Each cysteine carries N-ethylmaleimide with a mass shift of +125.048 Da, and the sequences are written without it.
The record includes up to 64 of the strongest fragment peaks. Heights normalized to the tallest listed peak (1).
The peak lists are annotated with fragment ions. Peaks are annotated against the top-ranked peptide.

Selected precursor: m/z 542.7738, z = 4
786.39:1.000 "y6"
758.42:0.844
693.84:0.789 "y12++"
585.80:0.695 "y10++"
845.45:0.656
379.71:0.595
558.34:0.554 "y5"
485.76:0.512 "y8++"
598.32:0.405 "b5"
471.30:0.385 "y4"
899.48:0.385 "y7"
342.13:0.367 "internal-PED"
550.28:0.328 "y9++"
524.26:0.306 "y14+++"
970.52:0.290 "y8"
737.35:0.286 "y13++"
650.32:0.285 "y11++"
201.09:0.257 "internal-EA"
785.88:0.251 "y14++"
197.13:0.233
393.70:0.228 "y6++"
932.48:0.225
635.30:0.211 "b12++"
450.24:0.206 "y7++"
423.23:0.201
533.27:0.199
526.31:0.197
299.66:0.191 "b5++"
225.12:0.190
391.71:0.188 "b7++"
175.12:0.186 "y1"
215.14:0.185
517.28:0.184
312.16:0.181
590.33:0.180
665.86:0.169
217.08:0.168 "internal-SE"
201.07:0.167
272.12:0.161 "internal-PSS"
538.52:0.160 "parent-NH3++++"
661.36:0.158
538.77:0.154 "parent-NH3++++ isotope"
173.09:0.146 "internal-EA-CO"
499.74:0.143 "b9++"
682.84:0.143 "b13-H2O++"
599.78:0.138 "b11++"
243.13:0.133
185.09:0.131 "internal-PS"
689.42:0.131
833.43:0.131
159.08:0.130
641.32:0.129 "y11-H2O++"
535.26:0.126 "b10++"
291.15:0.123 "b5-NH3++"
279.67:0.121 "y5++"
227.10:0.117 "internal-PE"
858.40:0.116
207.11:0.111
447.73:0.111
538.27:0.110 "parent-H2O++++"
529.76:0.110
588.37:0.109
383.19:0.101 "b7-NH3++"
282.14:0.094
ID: KKPEDPSSEAEALCSPAKR
Posterior probability: 0.99
Mods: only the fixed ones | Calculated monoisotopic mass: 2167.0579 Da | Cleavages seen: 12 of 18 | Source protein: Nuclear autoantigenic sperm protein homolog (Nasp, Q9I7K6) | Position in protein: 471-489 | Organism: Drosophila melanogaster | Neutral mass: 2167.066 Da

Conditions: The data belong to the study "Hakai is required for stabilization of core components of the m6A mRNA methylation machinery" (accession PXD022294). organism=Drosophila melanogaster. Sample conditions: strain: S2R+; material: cells; silac mix: Hakai knockdown (heavy) vs lacZ control knockdown (light), forward. Proteins were proteolysed with trypsin. Run on Q Exactive Plus, fragmented with HCD.